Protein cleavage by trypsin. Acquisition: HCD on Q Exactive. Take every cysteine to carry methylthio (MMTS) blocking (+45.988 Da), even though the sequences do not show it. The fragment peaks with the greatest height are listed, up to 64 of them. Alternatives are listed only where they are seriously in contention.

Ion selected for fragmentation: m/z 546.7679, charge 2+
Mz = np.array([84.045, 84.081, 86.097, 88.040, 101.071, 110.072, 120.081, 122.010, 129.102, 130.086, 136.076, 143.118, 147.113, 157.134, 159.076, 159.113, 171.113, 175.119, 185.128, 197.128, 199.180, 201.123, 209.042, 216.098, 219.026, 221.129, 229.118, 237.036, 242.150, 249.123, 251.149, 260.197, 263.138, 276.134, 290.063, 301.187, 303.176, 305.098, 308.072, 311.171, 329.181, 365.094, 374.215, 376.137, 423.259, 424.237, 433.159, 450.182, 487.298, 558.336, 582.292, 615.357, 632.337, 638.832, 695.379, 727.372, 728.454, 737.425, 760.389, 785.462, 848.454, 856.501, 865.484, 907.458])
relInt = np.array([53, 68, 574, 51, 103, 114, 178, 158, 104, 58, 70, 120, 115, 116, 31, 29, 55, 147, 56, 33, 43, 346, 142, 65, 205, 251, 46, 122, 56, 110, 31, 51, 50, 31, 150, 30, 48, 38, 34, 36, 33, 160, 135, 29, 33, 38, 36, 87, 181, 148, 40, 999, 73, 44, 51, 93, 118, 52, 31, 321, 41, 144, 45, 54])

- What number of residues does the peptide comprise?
  Length: 11 residues.

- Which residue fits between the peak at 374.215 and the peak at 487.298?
  Difference 113.083, in line with leucine or isoleucine (L/I) (residue mass 113.084).

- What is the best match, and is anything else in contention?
  CSAGLGALAQR
ID confidence: near certain, 99%

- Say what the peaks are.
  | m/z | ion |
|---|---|
| 615.357 | y6 |
| 86.097 | imm L/I |
| 785.462 | y8 |
| 219.026 | b2-18 |
| 487.298 | y4 |
| 365.094 | b4 |
| 122.010 | a1 |
| 290.063 | b3-18 |
| 558.336 | y5 |
| 175.119 | y1 |
| 856.501 | y9 |
| 209.042 | a2 |
| 374.215 | y3 |
| 237.036 | b2 |
| 143.118 | internal GL-28 |
| 157.134 | internal AL-28 |
| 101.071 | imm Q |
| 216.098 | internal SAG |
| 185.128 | internal AL |
| 242.150 | internal AGL |
| 171.113 | internal GL |
| 84.045 | imm Q-17 |
| 303.176 | y2 |
| 308.072 | b3 |
| 329.181 | internal SAGL |
| 159.076 | internal SA |

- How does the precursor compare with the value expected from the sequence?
  A theoretical m/z of 546.7681 puts the error at -0.3 ppm.